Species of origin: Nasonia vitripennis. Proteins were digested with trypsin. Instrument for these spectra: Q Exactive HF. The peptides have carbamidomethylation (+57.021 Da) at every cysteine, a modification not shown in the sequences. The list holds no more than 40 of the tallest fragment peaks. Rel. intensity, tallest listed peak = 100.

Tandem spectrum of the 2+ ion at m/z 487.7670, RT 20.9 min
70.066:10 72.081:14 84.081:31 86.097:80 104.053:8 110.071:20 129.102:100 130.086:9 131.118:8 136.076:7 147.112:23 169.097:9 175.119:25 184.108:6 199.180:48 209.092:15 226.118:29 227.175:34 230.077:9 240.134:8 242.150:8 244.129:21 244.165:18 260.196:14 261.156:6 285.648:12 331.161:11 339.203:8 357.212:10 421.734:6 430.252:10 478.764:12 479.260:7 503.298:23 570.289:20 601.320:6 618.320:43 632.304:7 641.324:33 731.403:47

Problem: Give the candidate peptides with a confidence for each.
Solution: {"DKLDSLQR": "99%"}

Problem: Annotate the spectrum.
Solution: y1 at 175.119 | y4 at 503.298 | y5 at 618.320 | y6 at 731.403 | y7(2+) at 430.252 | b2 at 244.129 | b3 at 357.212 | b2-H2O at 226.118 | b3-H2O at 339.203 | precursor-H2O(2+) at 478.764 | imm. K-NH3 at 84.081 | imm. L/I at 86.097